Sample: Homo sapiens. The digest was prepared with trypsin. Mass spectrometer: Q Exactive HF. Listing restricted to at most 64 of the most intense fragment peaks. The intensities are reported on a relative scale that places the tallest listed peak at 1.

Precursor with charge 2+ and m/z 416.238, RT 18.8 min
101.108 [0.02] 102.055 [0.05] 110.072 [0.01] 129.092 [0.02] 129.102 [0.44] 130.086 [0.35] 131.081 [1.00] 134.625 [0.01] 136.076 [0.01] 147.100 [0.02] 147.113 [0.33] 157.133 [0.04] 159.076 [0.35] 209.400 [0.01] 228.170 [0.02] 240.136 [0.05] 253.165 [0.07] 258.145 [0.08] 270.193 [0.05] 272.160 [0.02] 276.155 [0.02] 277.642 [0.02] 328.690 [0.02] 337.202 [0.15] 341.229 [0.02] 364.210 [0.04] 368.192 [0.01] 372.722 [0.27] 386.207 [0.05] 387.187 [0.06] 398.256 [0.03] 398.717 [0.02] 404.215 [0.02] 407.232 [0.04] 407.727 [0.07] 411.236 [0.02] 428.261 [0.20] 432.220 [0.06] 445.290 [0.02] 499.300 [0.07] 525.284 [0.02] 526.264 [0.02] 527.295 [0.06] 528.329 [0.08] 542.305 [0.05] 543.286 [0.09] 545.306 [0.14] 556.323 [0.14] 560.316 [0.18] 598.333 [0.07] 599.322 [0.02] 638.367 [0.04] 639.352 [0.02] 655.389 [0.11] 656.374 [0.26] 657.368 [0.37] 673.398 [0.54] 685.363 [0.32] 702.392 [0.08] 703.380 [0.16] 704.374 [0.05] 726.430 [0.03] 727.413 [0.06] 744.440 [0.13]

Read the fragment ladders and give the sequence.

Precursor (2+) at m/z 416.238: neutral mass 830.461 Da.

Starting from water plus a proton (19.018), the y series reads from the C-terminus:
y1 147.113: +128.095 = K
y2 276.155: +129.042 = E
y3 404.215: +128.060 = Q
y4 560.316: +156.101 = R
y5 673.398: +113.082 = L/I
y6 744.440: +71.042 = A
The whole peptide (MH+) lies 87.03 above the last y ion, matching S

b series, N-terminal end first, starting from the mass of a proton (1.007):
b2 159.076: +158.069 = a gap, perhaps A + S, or G + T
b3 272.160: +113.084 = L/I
b4 428.261: +156.101 = R
b5 556.323: +128.062 = Q
b6 685.363: +129.040 = E
Taking water and the last b ion from MH+ leaves 128.10 = K

The peptide in the match is SALRQEK, at 830.461 Da by calculation. Note that the steps do not separate L from I.

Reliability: very high
Annotation:
- immonium K, 101.108
- immonium E, 102.055
- y1-H2O, 129.102
- y1-NH3, 130.086
- a2, 131.081
- y1, 147.113
- b2, 159.076
- y2-H2O, 258.145
- internal LR, 270.193
- b3, 272.160
- y2, 276.155
- y5-NH3^2+, 328.690
- y5^2+, 337.202
- internal ALR, 341.229
- y6-NH3^2+, 364.210
- y6^2+, 372.722
- y3-H2O, 386.207
- y3-NH3, 387.187
- y3, 404.215
- precursor-H2O^2+, 407.232
- precursor-NH3^2+, 407.727
- b4-NH3, 411.236
- b4, 428.261
- internal LRQE, 527.295
- a5, 528.329
- y4-H2O, 542.305
- y4-NH3, 543.286
- b5, 556.323
- y4, 560.316
- y5-H2O, 655.389
- y5-NH3, 656.374
- a6, 657.368
- y5, 673.398
- b6, 685.363
- y6-H2O, 726.430
- y6-NH3, 727.413
- y6, 744.440